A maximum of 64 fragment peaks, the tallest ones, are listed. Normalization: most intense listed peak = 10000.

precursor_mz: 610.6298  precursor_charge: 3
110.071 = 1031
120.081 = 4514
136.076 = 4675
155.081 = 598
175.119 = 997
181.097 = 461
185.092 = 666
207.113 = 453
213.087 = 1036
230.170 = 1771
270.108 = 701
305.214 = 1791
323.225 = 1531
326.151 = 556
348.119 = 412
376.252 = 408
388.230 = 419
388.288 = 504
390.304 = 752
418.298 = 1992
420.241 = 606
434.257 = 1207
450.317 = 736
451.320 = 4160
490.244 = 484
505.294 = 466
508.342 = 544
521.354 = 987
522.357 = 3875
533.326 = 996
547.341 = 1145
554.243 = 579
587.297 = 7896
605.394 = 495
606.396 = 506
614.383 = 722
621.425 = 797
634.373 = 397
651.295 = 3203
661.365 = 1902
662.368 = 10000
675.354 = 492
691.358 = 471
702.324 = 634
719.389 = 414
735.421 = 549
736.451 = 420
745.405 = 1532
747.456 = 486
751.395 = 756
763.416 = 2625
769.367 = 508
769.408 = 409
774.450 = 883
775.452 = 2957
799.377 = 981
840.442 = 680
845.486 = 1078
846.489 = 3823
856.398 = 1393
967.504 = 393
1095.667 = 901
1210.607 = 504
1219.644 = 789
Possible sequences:
- [TMTpro]-LEDTFGPDPTMM[Oxidation]R [0.60]
- [TMTpro]-LEDTFGPDPTM[Oxidation]MR [0.40]
The peaks do not settle the modification site.
Protein match: CCN family member 2 (Ccn2, P29268); Position in protein: 183-195; Species: Mus musculus
Labelled peaks, assuming the first: 662.368: b3; 587.297: y5-CH4SO; 120.081: imm F; 651.295: y5; 763.416: b4; 418.298: b1; 305.214: cleaved tag; 745.405: b4-H2O; 856.398: y8-CH4SO; 547.341: b2; 175.119: y1; 799.377: y7-CH4SO; 390.304: a1; 270.108: GPD internal; 702.324: y6-CH4SO; 554.243: y4; 326.151: y5 2+; 735.421: a4; 490.244: y4-CH4SO; 634.373: a3; 967.504: b6
Probable co-eluting peptide: [TMTpro]-EVEIAYSDVAK[TMTpro] (3+), giving 451.320: y1; 522.357: y2; 533.326: b2; 621.425: y3; 736.451: y4; 775.452: b4; 846.489: b5

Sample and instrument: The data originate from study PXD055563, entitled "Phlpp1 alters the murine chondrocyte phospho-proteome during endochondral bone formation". The sample was sourced from Mus musculus. Sample details: material: chondrocytes; extract: total protein (unenriched); fraction: 08. The sample was digested using trypsin. Mass spectrometer: Orbitrap Fusion Lumos.